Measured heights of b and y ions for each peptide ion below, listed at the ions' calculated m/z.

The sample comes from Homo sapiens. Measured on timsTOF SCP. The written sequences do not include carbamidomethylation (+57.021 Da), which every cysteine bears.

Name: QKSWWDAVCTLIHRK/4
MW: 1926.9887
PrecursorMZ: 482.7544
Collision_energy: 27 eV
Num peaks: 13
277.1821 646 y4++
303.2139 198 y2
344.1928 766 b3
384.2480 474 y6++
416.1928 982 b6++
440.2728 362 y3
464.2633 740 y7++
513.7975 405 y8++
549.3160 999 y9++
553.3569 740 y4
606.8295 422 y10++
666.4410 181 y5
1097.6248 319 y9

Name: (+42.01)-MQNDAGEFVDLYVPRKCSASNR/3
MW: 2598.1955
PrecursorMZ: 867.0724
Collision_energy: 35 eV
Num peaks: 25
289.1619 170 y2
302.1169 539 b2
376.1939 196 y3
416.1598 263 b3
447.2310 98 y4
531.1868 624 b4
534.2631 196 y5
538.2749 999 y9++
587.8091 513 y10++
602.2239 500 b5
659.2454 513 b6
669.3408 379 y11++
694.2937 263 y6
725.8828 232 y12++
783.3963 201 y13++
788.2880 183 b7
832.9305 263 y14++
906.4647 575 y15++
935.3564 80 b8
970.9860 178 y16++
999.4967 620 y17++
1035.0153 219 y18++
1092.5288 129 y19++
1112.5117 174 b19++
1149.5502 196 y20++

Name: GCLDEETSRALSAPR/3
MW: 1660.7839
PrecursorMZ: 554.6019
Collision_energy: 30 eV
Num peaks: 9
343.2088 541 y3
429.2512 895 y8++
430.2408 312 y4
479.7751 489 y9++
544.2964 749 y10++
608.8177 759 y11++
614.3621 468 y6
666.3311 999 y12++
722.8732 947 y13++

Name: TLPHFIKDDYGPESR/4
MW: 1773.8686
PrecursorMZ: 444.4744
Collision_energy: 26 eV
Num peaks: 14
262.1510 668 y2
391.1936 239 y3
488.2463 535 y4
533.7437 380 y9++
545.2678 429 y5
590.2856 63 y10++
596.3191 246 b5
663.8199 401 y11++
708.3311 753 y6
732.3493 999 y12++
823.3581 148 y7
837.4981 289 b7
938.3850 260 y8
1179.5641 63 y10

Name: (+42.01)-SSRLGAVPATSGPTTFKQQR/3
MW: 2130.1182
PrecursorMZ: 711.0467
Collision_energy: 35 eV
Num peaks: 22
303.1775 268 y2
357.2007 508 b7++
405.7271 731 b8++
431.2361 80 y3
503.2774 687 y8++
531.7881 999 y9++
543.2885 428 b5
559.3311 455 y4
575.3042 669 y10++
614.3256 223 b6
625.8280 660 y11++
661.3466 544 y12++
706.3995 410 y5
709.8730 758 y13++
713.3702 535 b15++
713.3940 812 b7
759.4072 482 y14++
881.4839 80 b9
908.4949 339 y7
1005.5476 170 y8
1062.5691 482 y9
1069.5636 419 b11

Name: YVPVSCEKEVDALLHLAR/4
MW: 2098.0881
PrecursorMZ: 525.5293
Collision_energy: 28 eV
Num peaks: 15
246.1561 69 y2
248.6532 490 y4++
359.2401 490 y3
361.7372 478 y6++
397.2558 270 y7++
496.2990 999 y4
568.8248 402 y10++
609.3831 471 y5
697.3936 396 y12++
722.4672 383 y6
793.5043 57 y7
820.9249 465 y14++
870.4591 226 y15++
908.5312 327 y8
1264.7372 132 y11

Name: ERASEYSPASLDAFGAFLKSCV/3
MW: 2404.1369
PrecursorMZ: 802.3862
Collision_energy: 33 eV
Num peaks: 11
493.2439 999 y4
653.7991 666 b12++
689.3177 724 b13++
753.3964 507 y6
762.8519 854 b14++
823.3581 362 b7
826.8812 898 b16++
881.4550 304 y8
956.9574 319 b18++
1028.5233 709 y9
1377.6281 550 b13